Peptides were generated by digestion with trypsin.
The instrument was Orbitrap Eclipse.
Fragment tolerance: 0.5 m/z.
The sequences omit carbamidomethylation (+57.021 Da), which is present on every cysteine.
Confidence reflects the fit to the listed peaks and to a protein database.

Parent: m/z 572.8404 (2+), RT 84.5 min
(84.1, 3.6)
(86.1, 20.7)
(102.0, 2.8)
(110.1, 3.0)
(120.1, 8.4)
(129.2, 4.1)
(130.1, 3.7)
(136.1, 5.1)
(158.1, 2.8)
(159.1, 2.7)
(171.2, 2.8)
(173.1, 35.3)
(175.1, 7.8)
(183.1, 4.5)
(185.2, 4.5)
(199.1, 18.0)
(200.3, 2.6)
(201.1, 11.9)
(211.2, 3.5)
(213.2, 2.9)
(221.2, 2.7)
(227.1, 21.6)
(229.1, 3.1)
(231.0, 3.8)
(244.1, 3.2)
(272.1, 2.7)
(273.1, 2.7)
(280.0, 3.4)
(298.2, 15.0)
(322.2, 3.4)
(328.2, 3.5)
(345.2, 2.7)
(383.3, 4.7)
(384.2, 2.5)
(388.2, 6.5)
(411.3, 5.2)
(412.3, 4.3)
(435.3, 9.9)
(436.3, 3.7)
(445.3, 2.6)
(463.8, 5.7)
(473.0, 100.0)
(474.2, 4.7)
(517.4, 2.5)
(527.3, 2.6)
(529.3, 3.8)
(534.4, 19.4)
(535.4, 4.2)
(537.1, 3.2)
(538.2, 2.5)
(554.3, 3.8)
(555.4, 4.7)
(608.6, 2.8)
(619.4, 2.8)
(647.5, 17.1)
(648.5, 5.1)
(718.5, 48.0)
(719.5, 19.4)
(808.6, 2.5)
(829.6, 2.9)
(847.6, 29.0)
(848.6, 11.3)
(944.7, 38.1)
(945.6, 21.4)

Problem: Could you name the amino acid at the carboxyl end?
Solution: That is arginine (R).

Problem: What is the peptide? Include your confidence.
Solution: SLPEALVLFR 99%

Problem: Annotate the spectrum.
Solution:
175.1 y1
322.2 y2
435.3 y3
534.4 y4
647.5 y5
718.5 y6
847.6 y7
944.7 y8
473.0 y8++
201.1 b2
298.2 b3
158.1 y1-NH3
517.4 y4-NH3
829.6 y7-H2O
183.1 b2-H2O
173.1 a2
86.1 immonium L/I
120.1 immonium F
436.3 y3 iso1
535.4 y4 iso1
648.5 y5 iso1
719.5 y6 iso1
848.6 y7 iso1
945.6 y8 iso1